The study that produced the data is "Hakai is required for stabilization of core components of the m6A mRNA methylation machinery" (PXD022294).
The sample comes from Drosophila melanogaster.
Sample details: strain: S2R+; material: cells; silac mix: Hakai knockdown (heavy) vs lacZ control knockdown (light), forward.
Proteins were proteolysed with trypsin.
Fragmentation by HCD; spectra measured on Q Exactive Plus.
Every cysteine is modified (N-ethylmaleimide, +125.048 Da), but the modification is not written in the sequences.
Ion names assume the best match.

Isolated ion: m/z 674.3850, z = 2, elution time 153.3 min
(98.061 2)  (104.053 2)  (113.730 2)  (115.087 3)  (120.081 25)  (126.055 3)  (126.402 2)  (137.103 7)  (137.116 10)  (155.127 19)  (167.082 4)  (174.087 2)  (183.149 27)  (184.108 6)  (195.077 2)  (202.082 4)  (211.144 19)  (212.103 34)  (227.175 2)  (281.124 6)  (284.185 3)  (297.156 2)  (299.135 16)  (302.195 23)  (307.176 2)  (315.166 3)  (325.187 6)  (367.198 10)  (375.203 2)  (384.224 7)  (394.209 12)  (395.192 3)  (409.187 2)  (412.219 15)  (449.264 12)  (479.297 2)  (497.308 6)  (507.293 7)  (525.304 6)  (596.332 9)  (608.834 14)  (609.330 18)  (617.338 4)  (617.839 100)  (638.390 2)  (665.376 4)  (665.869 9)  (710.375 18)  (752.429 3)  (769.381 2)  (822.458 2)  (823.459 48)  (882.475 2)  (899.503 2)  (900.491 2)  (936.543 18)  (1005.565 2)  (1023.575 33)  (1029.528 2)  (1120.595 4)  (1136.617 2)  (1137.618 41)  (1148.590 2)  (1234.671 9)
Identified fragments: y1 +K(+8.01) at 155.13, y2 +F at 302.20, y3 +F at 449.26, y4 +F at 596.33, y5 +N at 710.38, y6 +L at 823.46, y7 +I at 936.54, y8 +S at 1023.58, y9 +N at 1137.62, y10 +P at 1234.67, y10++ at 617.84, b2 +LP at 211.14, b3 +N at 325.19, b4 +S at 412.22, b5 +I at 525.30, b6 +L at 638.39, b7 +N at 752.43, b8 +F at 899.50, y1-H2O at 137.12, y2-H2O at 284.19, y8-H2O at 1005.57, y9-NH3 at 1120.60, y10-H2O++ at 608.83, y10-NH3++ at 609.33, b3-H2O at 307.18, b4-H2O at 394.21, b4-NH3 at 395.19, b5-H2O at 507.29, b8-NH3 at 882.48, a2 at 183.15, a4 at 384.22, a5 at 497.31, precursor-H2O++ at 665.38, precursor-NH3++ at 665.87, internal-NS-CO at 174.09, internal-PN-CO at 184.11, internal-NS at 202.08, internal-PN at 212.10, internal-IL at 227.18, internal-PNS-H2O at 281.12, internal-NSI-H2O at 297.16, internal-PNS at 299.14, internal-NSI at 315.17, internal-LNF at 375.20, internal-NFF at 409.19, imm(F) at 120.08
Potential peptides: {"LPNSILNFFFK(+8.01)": "99%"}
PTMs: a heavy SILAC label on K11 | Formula: C61[13C]6H98N12[15N]2O15 | Precursor error: +5.7 ppm | Matched intensity: 92% | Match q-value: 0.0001 | Order not shown by the fragments: none